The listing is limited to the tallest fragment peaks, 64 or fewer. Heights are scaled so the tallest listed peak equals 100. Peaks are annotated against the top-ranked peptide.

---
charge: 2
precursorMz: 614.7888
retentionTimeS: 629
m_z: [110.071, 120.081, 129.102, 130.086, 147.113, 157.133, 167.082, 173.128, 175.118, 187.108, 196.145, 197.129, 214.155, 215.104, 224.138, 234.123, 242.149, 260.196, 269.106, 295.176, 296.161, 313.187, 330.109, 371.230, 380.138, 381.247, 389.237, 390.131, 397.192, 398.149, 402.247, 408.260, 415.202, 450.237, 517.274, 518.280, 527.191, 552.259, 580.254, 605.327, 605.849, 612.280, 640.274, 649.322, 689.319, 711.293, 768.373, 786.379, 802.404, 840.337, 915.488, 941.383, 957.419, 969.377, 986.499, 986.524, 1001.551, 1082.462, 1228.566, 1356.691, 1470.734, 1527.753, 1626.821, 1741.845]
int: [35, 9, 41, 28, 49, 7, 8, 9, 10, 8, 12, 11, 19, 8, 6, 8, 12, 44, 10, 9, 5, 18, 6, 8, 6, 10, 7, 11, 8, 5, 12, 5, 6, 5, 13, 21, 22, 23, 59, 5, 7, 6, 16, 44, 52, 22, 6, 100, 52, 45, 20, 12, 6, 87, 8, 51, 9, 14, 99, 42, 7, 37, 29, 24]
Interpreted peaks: 147.11 [y1 +K] | 260.20 [y2 +L] | 389.24 [y3 +E] | 518.28 [y4 +E] | 649.32 [y5 +M] | 786.38 [y6 +H] | 450.24 [y7²⁺ +I] | 986.50 [y8 +S] | 330.11 [b3 +[Gln->pyro-Glu]-QMS] | 580.25 [b5 +IH] | 711.29 [b6 +M] | 840.34 [b7 +E] | 969.38 [b8 +E] | 1082.46 [b9 +L] | 129.10 [y1-H2O] | 130.09 [y1-NH3] | 371.23 [y3-H2O] | 768.37 [y6-H2O] | 552.26 [a5] | 941.38 [a8] | 1228.57 [precursor] | 269.11 [internal HM] | 380.14 [internal HME-H2O] | 390.13 [internal MEE] | 398.15 [internal HME] | 527.19 [internal HMEE] | 110.07 [immonium H]
Top candidate: [Gln->pyro-Glu]-QMSIHMEELK [99%]
Modified residues: cyclisation to pyroglutamate on the N-terminus; Formula: C52H85N13O17S2; Mass error: +0.2 ppm; Explained intensity: 59%; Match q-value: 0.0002

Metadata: Digestion enzyme: trypsin. Instrument: Orbitrap Fusion Lumos.